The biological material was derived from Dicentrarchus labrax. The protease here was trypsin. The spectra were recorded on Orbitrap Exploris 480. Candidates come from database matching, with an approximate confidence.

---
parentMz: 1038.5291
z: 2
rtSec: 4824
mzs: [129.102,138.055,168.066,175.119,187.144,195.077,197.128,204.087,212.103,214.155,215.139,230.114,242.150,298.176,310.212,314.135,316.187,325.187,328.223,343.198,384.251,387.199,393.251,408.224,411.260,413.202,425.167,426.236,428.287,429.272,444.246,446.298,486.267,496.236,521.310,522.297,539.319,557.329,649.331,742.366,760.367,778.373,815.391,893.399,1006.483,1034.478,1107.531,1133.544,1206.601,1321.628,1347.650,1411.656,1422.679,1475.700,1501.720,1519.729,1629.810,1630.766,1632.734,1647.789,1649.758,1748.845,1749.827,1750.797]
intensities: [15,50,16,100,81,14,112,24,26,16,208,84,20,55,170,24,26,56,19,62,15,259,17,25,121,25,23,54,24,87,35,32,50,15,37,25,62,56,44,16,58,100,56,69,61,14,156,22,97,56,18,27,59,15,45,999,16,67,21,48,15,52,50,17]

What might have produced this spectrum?
LTLTQPTDVTLDEYVPDR
Confidence in the match: near certain

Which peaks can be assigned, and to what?
175.12: y1, 187.14: a2, 197.13: b2-H2O, 212.10: internal TQ-H2O, 215.14: b2, 230.11: internal TQ, 298.18: internal TLT-H2O, 310.21: b3-H2O, 314.14: internal PTD, 316.19: internal TLT, 325.19: internal LTQ-H2O, 328.22: b3, 343.20: internal LTQ, 387.20: y3, 411.26: b4-H2O, 413.20: internal PTDV, 429.27: b4, 444.25: internal TLTQ, 486.27: y4, 539.32: b5-H2O, 557.33: b5, 649.33: y5, 760.37: y13²⁺, 778.37: y6, 815.39: y14-H2O²⁺, 893.40: y7, 1006.48: y8, 1107.53: y9, 1206.60: y10, 1321.63: y11, 1422.68: y12, 1501.72: y13-H2O, 1519.73: y13, 1630.77: y14-NH3, 1647.79: y14, 1748.85: y15

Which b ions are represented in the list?
b2, b3, b4 and b5.